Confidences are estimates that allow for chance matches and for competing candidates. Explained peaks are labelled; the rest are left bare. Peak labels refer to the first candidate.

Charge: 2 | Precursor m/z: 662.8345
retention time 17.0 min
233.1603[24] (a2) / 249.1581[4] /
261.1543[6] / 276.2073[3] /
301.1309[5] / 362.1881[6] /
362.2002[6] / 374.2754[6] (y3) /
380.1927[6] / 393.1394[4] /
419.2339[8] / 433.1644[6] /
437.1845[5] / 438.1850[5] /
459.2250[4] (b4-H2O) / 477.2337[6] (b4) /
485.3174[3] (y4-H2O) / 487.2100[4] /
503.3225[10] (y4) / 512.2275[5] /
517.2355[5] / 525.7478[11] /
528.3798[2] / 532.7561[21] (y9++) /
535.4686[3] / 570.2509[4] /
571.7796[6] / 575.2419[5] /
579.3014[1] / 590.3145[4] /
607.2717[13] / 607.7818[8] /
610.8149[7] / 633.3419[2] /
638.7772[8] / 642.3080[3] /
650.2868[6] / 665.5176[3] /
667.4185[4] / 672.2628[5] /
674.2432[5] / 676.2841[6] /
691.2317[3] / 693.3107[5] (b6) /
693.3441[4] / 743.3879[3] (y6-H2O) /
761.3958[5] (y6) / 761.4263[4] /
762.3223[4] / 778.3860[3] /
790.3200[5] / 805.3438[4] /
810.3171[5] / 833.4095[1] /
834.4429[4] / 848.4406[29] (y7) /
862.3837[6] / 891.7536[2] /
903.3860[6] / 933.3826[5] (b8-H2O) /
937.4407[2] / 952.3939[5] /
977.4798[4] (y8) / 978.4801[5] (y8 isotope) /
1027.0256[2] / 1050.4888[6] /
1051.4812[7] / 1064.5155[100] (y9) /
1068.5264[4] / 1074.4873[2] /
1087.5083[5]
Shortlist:
#1 FISESEEEVKK | 99%
Molecular formula: C58H93N13O22; Monoisotopic mass: 1323.6558 Da; Error: -1.0 ppm; Explained intensity: 46%; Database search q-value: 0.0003; Protein: DNA polymerase III subunit alpha (BKM63_07510, A0A1J7CME5); Position in protein: 764-774; Taxon: Flavobacterium johnsoniae; Observed mass: 1323.654 Da; Residues the ladder does not order: F1-I2, V9-K11

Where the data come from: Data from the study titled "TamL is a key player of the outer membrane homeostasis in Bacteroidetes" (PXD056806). The sample material stems from Flavobacterium johnsoniae. Sample details: medium: CYE medium. Digested with trypsin. Source instrument: timsTOF Pro.